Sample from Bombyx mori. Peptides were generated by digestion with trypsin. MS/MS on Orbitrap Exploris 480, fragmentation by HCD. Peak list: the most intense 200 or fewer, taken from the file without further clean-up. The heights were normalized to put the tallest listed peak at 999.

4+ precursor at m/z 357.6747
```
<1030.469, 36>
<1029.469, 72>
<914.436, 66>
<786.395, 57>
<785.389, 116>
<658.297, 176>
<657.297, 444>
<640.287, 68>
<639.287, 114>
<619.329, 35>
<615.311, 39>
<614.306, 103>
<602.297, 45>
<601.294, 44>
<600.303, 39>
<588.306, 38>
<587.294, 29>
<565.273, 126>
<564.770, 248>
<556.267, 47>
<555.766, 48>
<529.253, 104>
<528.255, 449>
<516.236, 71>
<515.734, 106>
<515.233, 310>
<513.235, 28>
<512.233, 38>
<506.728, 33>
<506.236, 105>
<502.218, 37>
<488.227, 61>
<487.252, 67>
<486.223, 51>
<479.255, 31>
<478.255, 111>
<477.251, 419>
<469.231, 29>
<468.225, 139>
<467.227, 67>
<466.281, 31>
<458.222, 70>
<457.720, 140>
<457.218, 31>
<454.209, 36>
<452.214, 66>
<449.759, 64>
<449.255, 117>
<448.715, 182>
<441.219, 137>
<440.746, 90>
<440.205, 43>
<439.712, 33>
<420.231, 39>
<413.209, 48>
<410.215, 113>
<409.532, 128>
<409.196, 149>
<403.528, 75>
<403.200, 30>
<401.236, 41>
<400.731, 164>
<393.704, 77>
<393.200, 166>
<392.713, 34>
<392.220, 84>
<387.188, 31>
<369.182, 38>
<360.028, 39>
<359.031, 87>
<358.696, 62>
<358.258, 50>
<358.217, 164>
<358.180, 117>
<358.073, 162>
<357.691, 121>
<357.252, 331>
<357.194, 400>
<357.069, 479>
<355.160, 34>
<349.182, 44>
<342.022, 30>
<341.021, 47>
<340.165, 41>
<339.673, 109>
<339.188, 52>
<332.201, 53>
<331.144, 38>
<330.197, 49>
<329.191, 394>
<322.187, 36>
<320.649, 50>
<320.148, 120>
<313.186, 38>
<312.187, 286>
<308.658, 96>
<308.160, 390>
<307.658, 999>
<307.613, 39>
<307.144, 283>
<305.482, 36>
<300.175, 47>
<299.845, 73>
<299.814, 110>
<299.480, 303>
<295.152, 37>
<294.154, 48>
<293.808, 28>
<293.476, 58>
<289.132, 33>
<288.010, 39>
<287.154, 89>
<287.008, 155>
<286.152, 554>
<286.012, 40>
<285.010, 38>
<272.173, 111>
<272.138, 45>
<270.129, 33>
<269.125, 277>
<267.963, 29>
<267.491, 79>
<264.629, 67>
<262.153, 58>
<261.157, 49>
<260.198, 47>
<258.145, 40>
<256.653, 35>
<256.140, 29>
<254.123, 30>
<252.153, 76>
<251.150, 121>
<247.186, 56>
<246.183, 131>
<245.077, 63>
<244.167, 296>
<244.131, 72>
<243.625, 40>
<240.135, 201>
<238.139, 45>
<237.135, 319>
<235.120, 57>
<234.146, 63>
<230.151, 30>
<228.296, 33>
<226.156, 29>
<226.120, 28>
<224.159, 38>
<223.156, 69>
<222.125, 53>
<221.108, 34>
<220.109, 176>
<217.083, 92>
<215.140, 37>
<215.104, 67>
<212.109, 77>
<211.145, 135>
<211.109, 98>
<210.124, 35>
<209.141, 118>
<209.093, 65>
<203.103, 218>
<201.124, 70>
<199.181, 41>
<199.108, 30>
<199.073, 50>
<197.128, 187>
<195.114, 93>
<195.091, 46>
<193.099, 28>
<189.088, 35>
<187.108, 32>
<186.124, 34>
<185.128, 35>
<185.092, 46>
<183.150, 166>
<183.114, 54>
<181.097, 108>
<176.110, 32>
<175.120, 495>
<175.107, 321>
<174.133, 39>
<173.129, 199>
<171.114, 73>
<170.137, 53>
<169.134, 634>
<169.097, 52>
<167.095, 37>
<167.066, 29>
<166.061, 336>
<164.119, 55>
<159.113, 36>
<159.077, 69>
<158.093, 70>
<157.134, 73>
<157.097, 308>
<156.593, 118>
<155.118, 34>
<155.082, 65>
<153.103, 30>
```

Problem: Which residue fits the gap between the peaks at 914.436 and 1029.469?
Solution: The residue matching the gap of 115.033 is aspartate (D), residue mass 115.027.

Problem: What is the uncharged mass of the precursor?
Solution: 1426.670 Da, i.e. (m/z − 1.00728) × 4.

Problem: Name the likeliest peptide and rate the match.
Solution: TTPVDEKESEHR (confident, 99%)

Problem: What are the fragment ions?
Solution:
175.120 → y1 +R
156.593 → y2^2 +H
441.219 → y3 +E
528.255 → y4 +S
264.629 → y4^2
657.297 → y5 +E
785.389 → y6 +K
393.200 → y6^2
914.436 → y7 +E
457.720 → y7^2
305.482 → y7^3
1029.469 → y8 +D
515.233 → y8^2
564.770 → y9^2 +V
409.196 → y10^3 +P
203.103 → b2 +TT
158.093 → y1-17
295.152 → y2-17
212.109 → y3-18^2
639.287 → y5-18
320.148 → y5-18^2
448.715 → y7-18^2
506.236 → y8-18^2
506.728 → y8-17^2
555.766 → y9-18^2
185.092 → b2-18
175.107 → a2
387.188 → internal-EKE
502.218 → internal-DEKE
176.110 → a2 isotope
320.649 → y5-18^2 isotope
393.704 → y6^2 isotope
409.532 → y10^3 isotope
458.222 → y7^2 isotope
515.734 → y8^2 isotope
516.236 → y8^2 2nd isotope
529.253 → y4 isotope
556.267 → y9-18^2 isotope
565.273 → y9^2 isotope
640.287 → y5-18 isotope
658.297 → y5 isotope
786.395 → y6 isotope
1030.469 → y8 isotope